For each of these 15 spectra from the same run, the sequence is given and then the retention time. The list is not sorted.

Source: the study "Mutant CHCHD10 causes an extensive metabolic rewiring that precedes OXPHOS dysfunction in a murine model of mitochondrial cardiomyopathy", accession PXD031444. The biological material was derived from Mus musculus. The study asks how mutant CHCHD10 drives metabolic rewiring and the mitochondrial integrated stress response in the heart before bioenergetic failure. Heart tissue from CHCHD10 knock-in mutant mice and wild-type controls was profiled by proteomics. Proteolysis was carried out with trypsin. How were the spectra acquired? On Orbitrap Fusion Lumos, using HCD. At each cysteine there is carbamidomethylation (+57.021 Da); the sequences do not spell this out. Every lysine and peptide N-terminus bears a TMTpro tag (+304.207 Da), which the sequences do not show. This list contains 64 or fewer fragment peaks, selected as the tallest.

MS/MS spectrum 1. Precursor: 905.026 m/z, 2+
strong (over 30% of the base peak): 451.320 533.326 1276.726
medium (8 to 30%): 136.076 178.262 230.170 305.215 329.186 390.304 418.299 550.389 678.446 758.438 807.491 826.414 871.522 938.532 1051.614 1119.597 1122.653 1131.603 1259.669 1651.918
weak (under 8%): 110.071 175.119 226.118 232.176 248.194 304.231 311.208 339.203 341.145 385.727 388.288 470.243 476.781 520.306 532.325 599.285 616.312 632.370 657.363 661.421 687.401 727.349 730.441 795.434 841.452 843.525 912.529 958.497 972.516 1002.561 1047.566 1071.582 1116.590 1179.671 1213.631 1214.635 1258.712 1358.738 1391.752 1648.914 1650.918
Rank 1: LDPGAIMEQVK
Estimated probability: 99%
Ions assigned:
ion	m/z
internal PGA	226.118
cleaved tag	305.215
internal PGAI	339.203
internal DPGA	341.145
a1	390.304
b1	418.299
y1	451.320
internal PGAIM	470.243
b2	533.326
y2	550.389
internal PGAIME	599.285
y3-NH3	661.421
y3	678.446
b4	687.401
a5	730.441
b5	758.438
y4	807.491
a6	843.525
b6	871.522
y5	938.532
b7	1002.561
y6	1051.614
y7	1122.653
b8	1131.603
y8	1179.671
y9-H2O	1258.712
b9	1259.669
y9	1276.726
b10	1358.738
y10	1391.752
Eluted at 80.7 min

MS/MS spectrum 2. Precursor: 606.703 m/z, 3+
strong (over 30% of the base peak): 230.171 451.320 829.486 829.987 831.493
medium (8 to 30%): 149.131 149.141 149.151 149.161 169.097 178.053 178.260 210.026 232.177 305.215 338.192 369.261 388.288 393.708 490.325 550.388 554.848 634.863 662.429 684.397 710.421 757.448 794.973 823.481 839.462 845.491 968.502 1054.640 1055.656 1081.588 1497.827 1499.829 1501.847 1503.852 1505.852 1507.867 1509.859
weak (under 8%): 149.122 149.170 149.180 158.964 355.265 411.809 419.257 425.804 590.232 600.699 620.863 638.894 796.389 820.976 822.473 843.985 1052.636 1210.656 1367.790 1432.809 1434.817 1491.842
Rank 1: KIEECVK
Estimated probability: 99%
Ions assigned:
ion	m/z
cleaved tag	305.215
b1++	369.261
b2++	425.804
y1	451.320
b3++	490.325
y2	550.388
b4++	554.848
precursor-H2O+++	600.699
b5++	634.863
b6++	684.397
y3	710.421
y4	839.462
y5	968.502
y6	1081.588
b6	1367.790
Eluted at 35.8 min

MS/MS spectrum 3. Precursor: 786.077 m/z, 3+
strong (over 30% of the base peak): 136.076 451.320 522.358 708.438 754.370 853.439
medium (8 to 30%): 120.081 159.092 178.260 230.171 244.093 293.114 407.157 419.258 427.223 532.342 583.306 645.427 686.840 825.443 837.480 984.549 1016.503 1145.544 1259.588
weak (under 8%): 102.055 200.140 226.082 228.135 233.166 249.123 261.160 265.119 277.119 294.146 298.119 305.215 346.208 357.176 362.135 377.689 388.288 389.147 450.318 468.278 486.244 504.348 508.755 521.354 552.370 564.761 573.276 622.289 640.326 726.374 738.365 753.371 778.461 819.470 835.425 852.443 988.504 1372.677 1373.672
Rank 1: YDGNVYENLFEWAK
Estimated probability: 99%
Ions assigned:
ion	m/z
imm. E	102.055
imm. F	120.081
imm. Y	136.076
imm. W	159.092
internal NL-CO	200.140
internal EN-H2O	226.082
internal NL	228.135
internal LF-CO	233.166
internal EN	244.093
internal FE-CO	249.123
internal LF	261.160
internal YE-CO	265.119
internal FE	277.119
internal YE	293.114
cleaved tag	305.215
y3-NH3++	346.208
internal ENL	357.176
internal YEN-H2O	389.147
internal YEN	407.157
y1	451.320
b1	468.278
y2-H2O	504.348
y2	522.358
b2	583.306
b3	640.326
y3	708.438
a4	726.374
b4	754.370
y4-H2O	819.470
a5	825.443
b5-H2O	835.425
y4	837.480
b5	853.439
y5	984.549
a6	988.504
b6	1016.503
b7	1145.544
b8	1259.588
b9	1372.677
b9 isotope	1373.672
Eluted at 102.6 min

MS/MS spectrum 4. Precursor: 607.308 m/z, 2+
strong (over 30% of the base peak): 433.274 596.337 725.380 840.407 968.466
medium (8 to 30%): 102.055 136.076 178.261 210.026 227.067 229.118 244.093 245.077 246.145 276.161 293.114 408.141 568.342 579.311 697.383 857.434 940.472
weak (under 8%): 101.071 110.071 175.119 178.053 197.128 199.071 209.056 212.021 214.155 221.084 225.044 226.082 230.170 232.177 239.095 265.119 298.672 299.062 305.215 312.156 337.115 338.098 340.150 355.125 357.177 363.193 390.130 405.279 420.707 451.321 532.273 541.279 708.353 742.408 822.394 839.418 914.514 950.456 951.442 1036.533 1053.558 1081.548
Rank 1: QYEDQLN
Estimated probability: 99%
Ions assigned:
ion	m/z
imm. Q	101.071
imm. E	102.055
imm. Y	136.076
internal ED-H2O	227.067
y2-NH3	229.118
internal DQ	244.093
internal ED	245.077
y2	246.145
internal YE-CO	265.119
internal YE	293.114
cleaved tag	305.215
y3-NH3	357.177
internal YED-H2O	390.130
a1	405.279
internal YED	408.141
b1	433.274
a2	568.342
b2-NH3	579.311
b2	596.337
a3	697.383
b3-NH3	708.353
b3	725.380
b4-H2O	822.394
b4	840.407
a5	940.472
b5-H2O	950.456
b5-NH3	951.442
b5	968.466
a6	1053.558
b6	1081.548
Eluted at 28.4 min

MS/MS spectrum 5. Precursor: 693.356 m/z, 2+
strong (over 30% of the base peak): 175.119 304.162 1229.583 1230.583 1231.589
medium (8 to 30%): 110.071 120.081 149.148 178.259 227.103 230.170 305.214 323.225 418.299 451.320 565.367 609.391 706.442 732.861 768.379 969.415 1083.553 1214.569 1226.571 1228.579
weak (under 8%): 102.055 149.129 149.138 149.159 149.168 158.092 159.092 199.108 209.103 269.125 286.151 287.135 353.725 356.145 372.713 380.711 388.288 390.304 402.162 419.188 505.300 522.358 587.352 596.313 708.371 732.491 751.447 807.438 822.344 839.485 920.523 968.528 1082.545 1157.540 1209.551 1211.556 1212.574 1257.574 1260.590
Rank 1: LFWSEDER
Estimated probability: 99%
Ions assigned:
ion	m/z
imm. E	102.055
imm. F	120.081
y1-NH3	158.092
imm. W	159.092
y1	175.119
y2-H2O	286.151
y2-NH3	287.135
y2	304.162
cleaved tag	305.214
a1	390.304
y3-NH3	402.162
b1	418.299
y3	419.188
b2	565.367
b3	751.447
b6	1082.545
Eluted at 64.2 min

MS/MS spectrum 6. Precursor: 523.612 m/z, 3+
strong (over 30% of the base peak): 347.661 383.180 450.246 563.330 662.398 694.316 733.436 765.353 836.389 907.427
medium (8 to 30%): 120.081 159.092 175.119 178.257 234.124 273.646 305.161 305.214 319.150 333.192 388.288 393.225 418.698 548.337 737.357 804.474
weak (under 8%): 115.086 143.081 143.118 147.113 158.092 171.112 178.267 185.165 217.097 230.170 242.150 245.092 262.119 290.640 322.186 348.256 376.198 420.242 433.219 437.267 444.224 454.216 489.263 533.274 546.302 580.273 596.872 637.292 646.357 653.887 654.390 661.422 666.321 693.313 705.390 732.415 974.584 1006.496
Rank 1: DCGGAAAVLGAFR
Estimated probability: 99%
Ions assigned:
ion	m/z
internal AA-CO	115.086
imm. F	120.081
internal AA	143.081
internal AV-CO	143.118
y1-NH3	158.092
internal AV	171.112
y1	175.119
internal AAV	242.150
y2-NH3	305.161
cleaved tag	305.214
y2	322.186
y3-NH3	376.198
y3	393.225
b1	420.242
y4-NH3	433.219
y4	450.246
y5-NH3	546.302
y5	563.330
b2	580.273
b3	637.292
y6	662.398
a4	666.321
b4	694.316
y7	733.436
a5	737.357
b5	765.353
y8	804.474
b6	836.389
b7	907.427
b8	1006.496
Eluted at 67.7 min

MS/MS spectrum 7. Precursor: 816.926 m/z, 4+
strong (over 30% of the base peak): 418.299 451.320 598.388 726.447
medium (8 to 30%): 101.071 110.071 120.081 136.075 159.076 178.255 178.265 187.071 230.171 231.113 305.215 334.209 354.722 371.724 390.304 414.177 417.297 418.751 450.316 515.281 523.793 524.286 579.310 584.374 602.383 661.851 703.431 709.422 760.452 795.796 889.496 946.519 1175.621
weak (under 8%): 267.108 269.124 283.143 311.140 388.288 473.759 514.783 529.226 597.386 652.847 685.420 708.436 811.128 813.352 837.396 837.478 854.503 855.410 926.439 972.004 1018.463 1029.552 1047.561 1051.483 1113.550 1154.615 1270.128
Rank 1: LPSTGEGTQFYLFEHVDNAQQFK
Estimated probability: 99%
Ions assigned:
ion	m/z
imm. Q	101.071
imm. H	110.071
imm. F	120.081
imm. Y	136.075
internal TG	159.076
internal GE	187.071
internal EH	267.108
internal FY-CO	283.143
cleaved tag	305.215
internal FY	311.140
a1	390.304
internal FEH	414.177
b1	418.299
y1	451.320
internal PSTGEG	529.226
b3-H2O	584.374
y2	598.388
b3	602.383
b4-H2O	685.420
b4	703.431
y3-H2O	708.436
y3-NH3	709.422
y3	726.447
b5	760.452
y4-NH3	837.478
y4	854.503
b6	889.496
b7	946.519
y13++	972.004
b8-H2O	1029.552
b8	1047.561
b17++	1113.550
y7	1154.615
b9	1175.621
b20++	1270.128
Eluted at 85.6 min

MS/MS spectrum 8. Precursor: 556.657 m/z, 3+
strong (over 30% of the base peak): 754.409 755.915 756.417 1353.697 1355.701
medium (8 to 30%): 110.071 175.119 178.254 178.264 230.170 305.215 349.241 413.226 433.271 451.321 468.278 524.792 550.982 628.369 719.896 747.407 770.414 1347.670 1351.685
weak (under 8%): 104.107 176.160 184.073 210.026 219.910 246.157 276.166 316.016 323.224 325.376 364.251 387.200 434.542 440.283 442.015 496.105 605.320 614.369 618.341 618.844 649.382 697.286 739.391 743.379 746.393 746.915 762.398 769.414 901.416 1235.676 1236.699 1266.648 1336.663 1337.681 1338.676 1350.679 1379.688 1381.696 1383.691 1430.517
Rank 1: QFNKEHTR
Estimated probability: 85%
Alternative assignments: other, 15%
Ions assigned:
ion	m/z
imm. H	110.071
y1	175.119
y2	276.166
cleaved tag	305.215
y3	413.226
b1	433.271
precursor-NH3+++	550.982
y7++	618.341
y7++ isotope	618.844
b5++	628.369
b7++	747.407
y7	1235.676
Eluted at 14.8 min

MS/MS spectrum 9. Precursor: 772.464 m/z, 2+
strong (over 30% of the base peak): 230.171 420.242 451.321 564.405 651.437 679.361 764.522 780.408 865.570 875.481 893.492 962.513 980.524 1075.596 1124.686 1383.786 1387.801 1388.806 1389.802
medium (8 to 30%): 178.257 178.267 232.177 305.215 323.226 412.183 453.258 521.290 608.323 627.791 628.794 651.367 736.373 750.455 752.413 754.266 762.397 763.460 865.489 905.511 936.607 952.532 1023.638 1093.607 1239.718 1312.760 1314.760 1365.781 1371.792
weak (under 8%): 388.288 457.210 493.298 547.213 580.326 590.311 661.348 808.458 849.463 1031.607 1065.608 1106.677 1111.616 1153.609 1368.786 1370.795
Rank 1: DTSATLSLK
Estimated probability: 99%
Ions assigned:
ion	m/z
cleaved tag	305.215
b1	420.242
y1	451.321
a2	493.298
b2	521.290
y2	564.405
a3	580.326
b3-H2O	590.311
b3	608.323
a4	651.367
y3	651.437
b4-H2O	661.348
b4	679.361
a5	752.413
b5-H2O	762.397
precursor-H2O++	763.460
y4	764.522
b5	780.408
y5	865.570
b6-H2O	875.481
b6	893.492
y6	936.607
a7	952.532
b7-H2O	962.513
b7	980.524
y7	1023.638
a8	1065.608
b8-H2O	1075.596
b8	1093.607
y8-H2O	1106.677
y8	1124.686
Eluted at 49.3 min

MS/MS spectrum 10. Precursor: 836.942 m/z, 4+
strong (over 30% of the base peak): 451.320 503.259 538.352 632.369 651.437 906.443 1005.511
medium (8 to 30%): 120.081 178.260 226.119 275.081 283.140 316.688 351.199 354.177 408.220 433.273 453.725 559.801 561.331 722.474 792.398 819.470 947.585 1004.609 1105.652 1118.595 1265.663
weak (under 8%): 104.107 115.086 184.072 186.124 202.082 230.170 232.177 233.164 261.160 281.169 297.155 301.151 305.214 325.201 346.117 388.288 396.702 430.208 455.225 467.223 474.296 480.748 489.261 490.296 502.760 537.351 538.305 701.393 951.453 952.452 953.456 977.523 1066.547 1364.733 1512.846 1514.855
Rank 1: QGAACNVLFVNSVDMESLTGPQAISK
Estimated probability: 99%
Ions assigned:
ion	m/z
imm. F	120.081
internal NS-H2O	184.072
internal NS	202.082
internal PQ	226.119
internal LF-CO	233.164
internal LF	261.160
internal CN	275.081
internal GPQ	283.140
internal PQA	297.155
internal VNS	301.151
cleaved tag	305.214
internal ACN	346.117
internal GPQA	354.177
b1	433.273
y1	451.320
y6++	474.296
b2	490.296
y2	538.352
b3	561.331
b4	632.369
y3	651.437
y4	722.474
b5	792.398
b6	906.443
y6	947.585
y7	1004.609
b7	1005.511
y8	1105.652
b8	1118.595
b9	1265.663
b10	1364.733
Eluted at 93.2 min

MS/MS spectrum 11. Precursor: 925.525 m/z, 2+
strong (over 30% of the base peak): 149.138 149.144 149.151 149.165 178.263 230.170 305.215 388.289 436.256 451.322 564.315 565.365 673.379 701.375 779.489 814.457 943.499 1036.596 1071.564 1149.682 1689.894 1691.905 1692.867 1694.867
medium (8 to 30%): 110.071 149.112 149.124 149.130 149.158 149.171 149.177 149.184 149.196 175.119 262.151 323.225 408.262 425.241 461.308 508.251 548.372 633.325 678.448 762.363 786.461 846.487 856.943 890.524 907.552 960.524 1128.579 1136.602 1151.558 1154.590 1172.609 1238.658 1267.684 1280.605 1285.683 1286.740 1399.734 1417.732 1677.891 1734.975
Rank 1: MQHLEQTLNK
Estimated probability: 99%
Ions assigned:
ion	m/z
imm. H	110.071
cleaved tag	305.215
a1	408.262
b1	436.256
y1	451.322
internal QHLE	508.251
b2	564.315
y2	565.365
a3	673.379
y3	678.448
b3	701.375
y4	779.489
a4	786.461
b4	814.457
y5-NH3	890.524
y5	907.552
b5	943.499
y6	1036.596
b6	1071.564
y7	1149.682
b7-H2O	1154.590
b7	1172.609
b8-H2O	1267.684
b8	1285.683
y8	1286.740
b9	1399.734
Eluted at 47.8 min

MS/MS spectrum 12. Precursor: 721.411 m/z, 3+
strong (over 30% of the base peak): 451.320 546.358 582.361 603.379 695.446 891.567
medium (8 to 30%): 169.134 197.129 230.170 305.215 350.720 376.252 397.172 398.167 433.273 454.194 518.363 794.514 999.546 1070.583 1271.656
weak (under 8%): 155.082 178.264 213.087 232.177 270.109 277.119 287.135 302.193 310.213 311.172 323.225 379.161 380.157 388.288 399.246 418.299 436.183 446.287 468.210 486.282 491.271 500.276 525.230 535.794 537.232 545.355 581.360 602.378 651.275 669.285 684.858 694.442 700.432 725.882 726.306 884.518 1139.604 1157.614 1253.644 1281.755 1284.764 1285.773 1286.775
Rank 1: AGIGPPSDASNPVLMK
Estimated probability: 99%
Ions assigned:
ion	m/z
internal GP	155.082
internal PV-CO	169.134
internal PV	197.129
cleaved tag	305.215
internal PVL	310.213
internal NPV	311.172
b1	376.252
internal PPSD	397.172
b2	433.273
y5++	446.287
y1	451.320
internal PPSDA	468.210
a3	518.363
b3	546.358
y2	582.361
b4	603.379
y3	695.446
b5	700.432
y4	794.514
b7	884.518
y5	891.567
b8	999.546
b9	1070.583
b10-H2O	1139.604
b10	1157.614
b11-H2O	1253.644
b11	1271.656
Eluted at 63.9 min

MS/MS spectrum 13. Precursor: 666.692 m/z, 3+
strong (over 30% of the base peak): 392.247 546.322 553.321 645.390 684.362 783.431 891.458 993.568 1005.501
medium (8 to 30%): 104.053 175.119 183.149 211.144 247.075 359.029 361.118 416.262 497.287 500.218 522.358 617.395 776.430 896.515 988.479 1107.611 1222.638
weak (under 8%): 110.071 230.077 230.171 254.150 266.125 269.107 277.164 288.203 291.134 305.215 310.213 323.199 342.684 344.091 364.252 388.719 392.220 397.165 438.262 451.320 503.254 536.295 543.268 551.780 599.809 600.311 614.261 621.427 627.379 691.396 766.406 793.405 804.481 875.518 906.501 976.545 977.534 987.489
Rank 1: SPGVMDNPLVMHQLR
Estimated probability: 99%
Ions assigned:
ion	m/z
imm. M	104.053
imm. H	110.071
y1	175.119
internal PL-CO	183.149
internal PL	211.144
internal DN	230.077
internal MD	247.075
internal PGV	254.150
internal HQ	266.125
internal MH	269.107
y4++	277.164
y2	288.203
cleaved tag	305.215
internal PLV	310.213
y5++	342.684
internal MDN	361.118
a1	364.252
y6++	392.220
b1	392.247
internal MHQ	397.165
y3	416.262
y8++	497.287
internal PGVMD	500.218
y4-NH3	536.295
b3	546.322
y4	553.321
internal PGVMDN	614.261
a4	617.395
b4-H2O	627.379
b4	645.390
y5	684.362
y6-NH3	766.406
b5	776.430
y6	783.431
b6	891.458
y7	896.515
y8-NH3	976.545
b7-H2O	987.489
b7-NH3	988.479
y8	993.568
b7	1005.501
y9	1107.611
y10	1222.638
Probable second peptide in the scan: SEIGIAMGSGTAVAK [z=3] - y1 451.320, y2 522.358, y3 621.427, b4 691.396, b5 804.481, b6 875.518
Eluted at 59.4 min

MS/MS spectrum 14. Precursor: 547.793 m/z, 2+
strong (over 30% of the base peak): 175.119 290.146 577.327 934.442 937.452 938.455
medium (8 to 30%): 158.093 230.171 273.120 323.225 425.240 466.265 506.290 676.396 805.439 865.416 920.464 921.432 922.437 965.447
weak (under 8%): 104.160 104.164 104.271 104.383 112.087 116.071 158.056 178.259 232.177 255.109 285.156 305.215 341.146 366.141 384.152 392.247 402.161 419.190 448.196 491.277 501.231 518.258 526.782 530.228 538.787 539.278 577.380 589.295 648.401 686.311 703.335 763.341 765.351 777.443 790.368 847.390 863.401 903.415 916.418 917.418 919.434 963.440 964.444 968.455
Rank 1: SNAVEDR
Estimated probability: 99%
Ions assigned:
ion	m/z
imm. R-NH3	112.087
y1-NH3	158.093
y1	175.119
y2-NH3	273.120
internal NAV	285.156
y2	290.146
cleaved tag	305.215
b1	392.247
y3-NH3	402.161
y3	419.190
y4-NH3	501.231
b2	506.290
y4	518.258
precursor-H2O++	538.787
precursor-NH3++	539.278
b3	577.327
y5	589.295
a4	648.401
b4	676.396
y6-NH3	686.311
y6	703.335
a5	777.443
b5	805.439
b6	920.464
Eluted at 11.2 min

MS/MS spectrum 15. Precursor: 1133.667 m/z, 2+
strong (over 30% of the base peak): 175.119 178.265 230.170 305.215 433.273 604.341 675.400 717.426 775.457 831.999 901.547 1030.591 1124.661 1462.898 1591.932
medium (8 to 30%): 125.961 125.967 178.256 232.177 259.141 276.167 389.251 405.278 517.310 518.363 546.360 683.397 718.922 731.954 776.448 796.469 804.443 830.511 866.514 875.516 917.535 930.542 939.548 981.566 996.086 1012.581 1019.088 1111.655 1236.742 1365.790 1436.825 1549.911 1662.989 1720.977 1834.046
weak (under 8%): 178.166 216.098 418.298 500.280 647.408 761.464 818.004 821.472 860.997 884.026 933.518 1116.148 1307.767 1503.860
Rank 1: QLEEKEALISQLTR
Estimated probability: 99%
Ions assigned:
ion	m/z
y1	175.119
internal SQ	216.098
y2-NH3	259.141
y2	276.167
cleaved tag	305.215
y3	389.251
a1	405.278
b1	433.273
y4-NH3	500.280
y4	517.310
a2	518.363
b2	546.360
y5	604.341
a3	647.408
b3	675.400
y6	717.426
b7++	718.922
y10++	731.954
b8++	775.457
a4	776.448
y11++	796.469
b4	804.443
y7	830.511
b9++	831.999
y12++	860.997
b10-H2O++	866.514
b10++	875.516
y8	901.547
y13++	917.535
b11-H2O++	930.542
b11++	939.548
b12++	996.086
y9-H2O	1012.581
y9	1030.591
precursor-H2O++	1124.661
b5	1236.742
b6	1365.790
b7	1436.825
y10	1462.898
b8	1549.911
y11	1591.932
b9	1662.989
y12	1720.977
y13	1834.046
Eluted at 79.5 min